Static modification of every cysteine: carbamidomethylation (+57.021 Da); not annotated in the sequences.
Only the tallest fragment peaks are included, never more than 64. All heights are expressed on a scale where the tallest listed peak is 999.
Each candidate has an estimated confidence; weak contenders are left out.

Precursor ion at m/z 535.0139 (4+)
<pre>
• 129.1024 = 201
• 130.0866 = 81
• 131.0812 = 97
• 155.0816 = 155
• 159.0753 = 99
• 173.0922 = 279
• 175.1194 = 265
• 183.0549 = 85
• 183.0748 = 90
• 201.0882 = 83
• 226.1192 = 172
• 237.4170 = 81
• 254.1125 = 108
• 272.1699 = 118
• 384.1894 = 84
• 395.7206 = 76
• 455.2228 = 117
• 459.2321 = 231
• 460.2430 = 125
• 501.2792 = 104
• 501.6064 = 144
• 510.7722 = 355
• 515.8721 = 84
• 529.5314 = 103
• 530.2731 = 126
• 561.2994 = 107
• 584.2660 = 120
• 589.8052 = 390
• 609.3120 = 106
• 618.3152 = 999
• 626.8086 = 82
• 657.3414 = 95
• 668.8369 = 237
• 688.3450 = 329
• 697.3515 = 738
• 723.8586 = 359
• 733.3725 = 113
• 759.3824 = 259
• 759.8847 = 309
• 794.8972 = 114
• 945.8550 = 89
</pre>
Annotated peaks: 175.12 = y1, 395.72 = y6++, 460.24 = y7++, 510.77 = y8++, 561.30 = y9++, 589.81 = y10++, 618.32 = y11++, 668.84 = y12++, 697.35 = y13++, 201.09 = b2, 609.31 = y11-H2O++, 688.35 = y13-H2O++, 723.86 = y14-H2O++, 759.38 = y15-H2O++, 759.88 = y15-NH3++, 794.90 = y16-H2O++, 183.07 = b2-H2O, 254.11 = b3-H2O, 584.27 = b7-H2O, 173.09 = a2, 131.08 = internal GT-CO, 159.08 = internal GT, 226.12 = internal QP
Ranked matches:
1) EAAGTTAAAGTGGTTEQPPRHR (prob. 90%)
Modifications: none; Molecular formula: C86H141N31O33; Monoisotopic mass: 2136.0308 Da; Mass error: -2.0 ppm; Matched intensity: 74%; From protein: U4/U6.U5 tri-snRNP-associated protein 1 (Sart1, Q9Z315); Location: 12-33; Measured neutral mass: 2136.026 Da

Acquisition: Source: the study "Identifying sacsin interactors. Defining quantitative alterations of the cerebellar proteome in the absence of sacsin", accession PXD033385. The study covers Homo sapiens and Mus musculus. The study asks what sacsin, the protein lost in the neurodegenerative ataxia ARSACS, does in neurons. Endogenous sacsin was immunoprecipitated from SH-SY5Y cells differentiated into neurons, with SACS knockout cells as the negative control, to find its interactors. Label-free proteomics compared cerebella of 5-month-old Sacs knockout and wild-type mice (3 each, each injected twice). Recorded for this sample: strain: C57BL/6; material: cerebellum; genotype: wild type; extract: whole tissue lysate (8 M urea); method: Orbitrap Exploris 480. The peptides come from proteins digested with trypsin. The fragmentation method was HCD.